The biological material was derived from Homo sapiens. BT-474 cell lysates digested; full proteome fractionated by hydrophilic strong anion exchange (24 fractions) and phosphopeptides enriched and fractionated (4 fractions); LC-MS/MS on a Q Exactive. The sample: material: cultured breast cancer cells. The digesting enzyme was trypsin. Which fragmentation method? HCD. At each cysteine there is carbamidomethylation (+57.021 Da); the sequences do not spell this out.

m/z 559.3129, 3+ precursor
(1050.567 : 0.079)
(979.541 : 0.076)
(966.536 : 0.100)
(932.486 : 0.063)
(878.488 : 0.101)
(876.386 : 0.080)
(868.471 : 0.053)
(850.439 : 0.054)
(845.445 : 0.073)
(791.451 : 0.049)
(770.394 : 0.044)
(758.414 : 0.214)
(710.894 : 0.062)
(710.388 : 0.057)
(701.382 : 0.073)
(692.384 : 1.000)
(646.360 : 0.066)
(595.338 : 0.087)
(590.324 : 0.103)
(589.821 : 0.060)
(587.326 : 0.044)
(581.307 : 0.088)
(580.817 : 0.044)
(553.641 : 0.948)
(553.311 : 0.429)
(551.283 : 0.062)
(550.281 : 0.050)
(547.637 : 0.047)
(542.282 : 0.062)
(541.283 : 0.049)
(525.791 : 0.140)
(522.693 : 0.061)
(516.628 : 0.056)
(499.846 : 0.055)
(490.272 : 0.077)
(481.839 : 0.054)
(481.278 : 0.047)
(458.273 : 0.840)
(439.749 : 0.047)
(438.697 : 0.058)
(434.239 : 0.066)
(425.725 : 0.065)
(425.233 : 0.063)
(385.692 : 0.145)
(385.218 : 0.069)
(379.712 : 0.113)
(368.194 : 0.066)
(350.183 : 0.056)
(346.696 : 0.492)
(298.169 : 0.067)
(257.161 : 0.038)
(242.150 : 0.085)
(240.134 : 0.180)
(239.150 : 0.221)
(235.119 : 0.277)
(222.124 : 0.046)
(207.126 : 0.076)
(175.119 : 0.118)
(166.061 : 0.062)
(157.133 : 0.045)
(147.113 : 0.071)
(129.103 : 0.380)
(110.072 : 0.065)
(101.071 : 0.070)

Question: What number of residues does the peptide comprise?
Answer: 15 amino acid residues.

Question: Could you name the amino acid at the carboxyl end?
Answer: Arginine, R.

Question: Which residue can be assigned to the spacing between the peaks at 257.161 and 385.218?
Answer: The gap is 128.057, which matches glutamine (Q), residue mass 128.059.

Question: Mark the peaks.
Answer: 101.071 -> a1 | 110.072 -> Imm-H | 175.119 -> y1 | 207.126 -> int. PH-CO | 235.119 -> int. PH | 239.150 -> b2-H2O | 240.134 -> b2-NH3 | 242.150 -> int. QL | 257.161 -> b2 | 298.169 -> y5++ | 346.696 -> y6++ | 368.194 -> b3-NH3 | 385.218 -> b3 | 434.239 -> b8-H2O++ | 439.749 -> y8++ | 458.273 -> y4 | 481.278 -> b4-NH3 | 490.272 -> y9++ | 516.628 -> y14+++ | 525.791 -> y10++ | 553.311 -> p-H2O+++ | 553.641 -> p-NH3+++ | 580.817 -> y11-H2O++ | 581.307 -> y11-NH3++ | 589.821 -> y11++ | 595.338 -> y5 | 646.360 -> y12++ | 692.384 -> y6 | 701.382 -> y13-H2O++ | 710.388 -> y13++ | 710.894 -> y13++ 13C | 791.451 -> y7 | 878.488 -> y8 | 966.536 -> b9-H2O | 979.541 -> y9 | 1050.567 -> y10

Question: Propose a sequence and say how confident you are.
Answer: QKQLQATSVPHPVSR (firm, 99%)